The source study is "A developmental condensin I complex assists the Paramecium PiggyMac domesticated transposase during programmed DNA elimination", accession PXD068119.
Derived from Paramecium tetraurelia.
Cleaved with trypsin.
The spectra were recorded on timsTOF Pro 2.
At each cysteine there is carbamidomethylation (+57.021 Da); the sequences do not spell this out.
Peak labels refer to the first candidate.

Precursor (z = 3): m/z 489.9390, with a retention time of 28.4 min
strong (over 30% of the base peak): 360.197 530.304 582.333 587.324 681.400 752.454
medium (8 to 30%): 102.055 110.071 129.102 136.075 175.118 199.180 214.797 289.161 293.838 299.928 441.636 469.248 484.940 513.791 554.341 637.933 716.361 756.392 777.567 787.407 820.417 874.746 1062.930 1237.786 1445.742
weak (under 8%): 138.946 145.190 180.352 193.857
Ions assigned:
mz,ion
175.118,y1
289.161,y2
360.197,y3
530.304,y5
587.324,y6
716.361,y7
787.407,y8
469.248,b4
582.333,b5
681.400,b6
554.341,a5
102.055,Imm-E
Possible sequences:
  NRPTLVAEGGLANR - secure
Formula: C61H106N22O20 | Backbone bonds with an ion: 9 of 13 | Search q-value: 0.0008 | Precursor neutral mass: 1466.795 Da | Order taken from the database: N1-T4, G10-L11